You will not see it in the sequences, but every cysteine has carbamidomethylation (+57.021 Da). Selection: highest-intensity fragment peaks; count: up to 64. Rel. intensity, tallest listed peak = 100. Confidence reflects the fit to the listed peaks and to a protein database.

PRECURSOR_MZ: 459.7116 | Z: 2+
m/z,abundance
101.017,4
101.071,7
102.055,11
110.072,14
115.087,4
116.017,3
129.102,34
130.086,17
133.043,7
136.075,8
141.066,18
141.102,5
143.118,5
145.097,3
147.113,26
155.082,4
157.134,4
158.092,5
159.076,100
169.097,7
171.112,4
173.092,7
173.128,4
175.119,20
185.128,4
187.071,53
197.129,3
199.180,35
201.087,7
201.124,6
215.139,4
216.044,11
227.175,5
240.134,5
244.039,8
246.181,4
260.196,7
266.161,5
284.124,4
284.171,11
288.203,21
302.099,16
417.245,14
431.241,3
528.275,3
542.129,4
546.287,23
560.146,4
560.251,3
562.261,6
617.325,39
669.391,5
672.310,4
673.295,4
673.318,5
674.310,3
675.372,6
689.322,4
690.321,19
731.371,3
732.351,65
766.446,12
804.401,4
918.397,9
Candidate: DADAEELR (99%)
PTMs: none; Chemical formula: C36H59N11O17; Mass error: -0.4 ppm; Explained intensity: 50%; Backbone bonds with an ion: 6 of 7; Protein match: Uncharacterized protein col6a3 isoform X1 (col6a3, A0AC58GGD6); Residues: 11950-11957; Organism: Danio rerio; Observed mass: 917.409 Da; Residues the ladder does not order: D1-A2
Peak annotations:
175.12  y1
288.20  y2
417.25  y3
546.29  y4
617.33  y5
732.35  y6
187.07  b2
302.10  b3
158.09  y1-NH3
528.28  y4-H2O
159.08  a2
173.09  int AE-CO
201.09  int AE
102.06  Imm-E

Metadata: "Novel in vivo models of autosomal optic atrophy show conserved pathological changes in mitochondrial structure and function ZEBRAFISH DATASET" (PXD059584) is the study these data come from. The biological source of the sample is Danio rerio. The sample: material: larval heads. The peptides result from digestion with trypsin. These spectra were measured on Q Exactive. Where isotope peaks gave a fragment's charge, it was converted to its singly charged m/z.